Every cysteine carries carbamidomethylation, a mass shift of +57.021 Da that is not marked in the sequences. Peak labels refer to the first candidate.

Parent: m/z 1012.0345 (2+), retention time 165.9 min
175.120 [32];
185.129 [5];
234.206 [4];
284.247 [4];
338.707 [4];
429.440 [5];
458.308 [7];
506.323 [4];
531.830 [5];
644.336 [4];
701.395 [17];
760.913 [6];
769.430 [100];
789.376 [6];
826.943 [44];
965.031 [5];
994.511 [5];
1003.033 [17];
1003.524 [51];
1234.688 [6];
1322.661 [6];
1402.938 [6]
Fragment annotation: 769.43 y12^2, 1003.52 precursor-NH3^2, 826.94 y13^2, 175.12 y1, 701.40 y6, 1003.03 precursor-H2O^2, 458.31 y4, 1322.66 b11, 760.91 y12-NH3^2, 1234.69 y10, 185.13 b2
Peptide matches:
- LAADDFRLKYENEVALR 90%
Molecular formula: C90H143N25O28
Monoisotopic mass: 2022.0534 Da
Cleavages seen: 7 of 16
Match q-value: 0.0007

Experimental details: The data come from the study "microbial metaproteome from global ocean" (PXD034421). Organism(s): Escherichia coli. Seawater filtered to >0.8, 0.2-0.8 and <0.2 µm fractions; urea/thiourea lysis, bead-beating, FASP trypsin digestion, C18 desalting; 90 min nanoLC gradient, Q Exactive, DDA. The sample: material: seawater plankton. Proteolysis was carried out with trypsin. The instrument was Q Exactive.